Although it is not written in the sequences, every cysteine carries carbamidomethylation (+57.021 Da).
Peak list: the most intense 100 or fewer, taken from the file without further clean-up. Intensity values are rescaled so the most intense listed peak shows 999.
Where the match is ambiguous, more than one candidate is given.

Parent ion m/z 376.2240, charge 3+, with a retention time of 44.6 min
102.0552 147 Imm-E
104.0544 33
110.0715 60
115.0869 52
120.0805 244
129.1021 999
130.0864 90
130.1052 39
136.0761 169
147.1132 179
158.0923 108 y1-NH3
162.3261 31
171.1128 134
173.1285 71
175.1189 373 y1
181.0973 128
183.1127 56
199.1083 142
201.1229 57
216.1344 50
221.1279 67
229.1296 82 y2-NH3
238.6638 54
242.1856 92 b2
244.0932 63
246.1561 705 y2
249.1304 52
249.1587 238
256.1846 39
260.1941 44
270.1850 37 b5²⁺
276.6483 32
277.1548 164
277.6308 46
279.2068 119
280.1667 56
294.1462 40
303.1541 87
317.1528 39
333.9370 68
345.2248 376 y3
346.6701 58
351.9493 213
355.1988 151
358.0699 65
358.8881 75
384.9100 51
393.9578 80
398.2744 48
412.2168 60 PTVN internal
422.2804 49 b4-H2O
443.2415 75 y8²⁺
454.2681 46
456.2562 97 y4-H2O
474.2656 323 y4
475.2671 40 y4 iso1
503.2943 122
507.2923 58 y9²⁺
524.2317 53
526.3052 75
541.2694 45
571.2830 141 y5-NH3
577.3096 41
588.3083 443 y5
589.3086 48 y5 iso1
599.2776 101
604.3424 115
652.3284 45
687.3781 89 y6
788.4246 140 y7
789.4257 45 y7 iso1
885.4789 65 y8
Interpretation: LKPTVNEVAR (prob. 99%)
Mods: none
Molecular formula: C49H87N15O15
Calculated monoisotopic mass: 1125.6506 Da
Share of listed intensity explained: 41%
Bond coverage: 9 of 9
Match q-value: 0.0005
Protein match: Cytochrome c oxidase subunit 4, mitochondrial (COX4, P04037)
Residues: 124-133
Organism: Saccharomyces cerevisiae
Peptide ends: one end was not made by the enzyme
Residues the ladder does not order: none

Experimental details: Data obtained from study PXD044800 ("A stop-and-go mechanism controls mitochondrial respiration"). Species of origin: Saccharomyces cerevisiae. Recorded for this sample: material: mitochondria. The digest was prepared with trypsin. Measured on Orbitrap Exploris 480.